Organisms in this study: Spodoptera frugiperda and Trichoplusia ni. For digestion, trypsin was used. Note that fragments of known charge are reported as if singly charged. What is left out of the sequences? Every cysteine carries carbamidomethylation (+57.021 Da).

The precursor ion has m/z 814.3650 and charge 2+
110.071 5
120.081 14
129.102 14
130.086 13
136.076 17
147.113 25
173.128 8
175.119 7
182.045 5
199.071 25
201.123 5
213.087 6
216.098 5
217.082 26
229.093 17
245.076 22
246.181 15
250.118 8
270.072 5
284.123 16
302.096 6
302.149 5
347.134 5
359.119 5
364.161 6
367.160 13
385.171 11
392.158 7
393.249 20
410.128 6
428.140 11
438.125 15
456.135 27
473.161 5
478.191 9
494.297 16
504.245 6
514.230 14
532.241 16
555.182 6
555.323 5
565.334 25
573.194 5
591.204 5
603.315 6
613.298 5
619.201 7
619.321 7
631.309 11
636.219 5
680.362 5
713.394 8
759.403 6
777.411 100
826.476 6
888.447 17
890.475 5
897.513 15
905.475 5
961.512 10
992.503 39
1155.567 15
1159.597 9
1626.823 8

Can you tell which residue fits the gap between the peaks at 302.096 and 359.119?
The residue matching the gap of 57.023 is glycine (G), residue mass 57.021.

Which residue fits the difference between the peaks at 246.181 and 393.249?
The spacing comes out at 147.068. That corresponds to phenylalanine (F), residue mass 147.068.

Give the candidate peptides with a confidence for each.
N(deam)EGGNYSQPDATFVK
Confidence: near certain, 98%

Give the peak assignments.
y7 = 777.411, y9 = 992.503, b5-NH3 = 456.135, a2 = 217.082, y5 = 565.334, y1 = 147.113, b2 = 245.076, y3 = 393.249, y8-NH3 = 888.447, internal-GGN = 229.093, imm. Y = 136.076, y4 = 494.297, internal-PDATF = 532.241, internal-PDA = 284.123, y10 = 1155.567, y2 = 246.181, y1-H2O = 129.102, imm. F = 120.081, y1-NH3 = 130.086, internal-PDATFV = 631.309, internal-PDAT = 385.171, b6-NH3 = 619.201, internal-GGNY = 392.158, b3 = 302.096, y7-H2O = 759.403, internal-PD = 213.087, y8 = 905.475, b4 = 359.119, b5 = 473.161, internal-SQ = 216.098, y6 = 680.362, b6 = 636.219

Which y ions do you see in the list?
y1, y2, y3, y4, y5, y6, y7, y8, y9 and y10.

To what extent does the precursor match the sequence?
We calculate m/z 814.3654, so the error is -0.5 ppm.

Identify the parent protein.
FACT complex subunit (LOC118267073, A0A9R0E4E5, Spodoptera frugiperda), residues 588 to 602 (other genes whose proteins hold it: 2).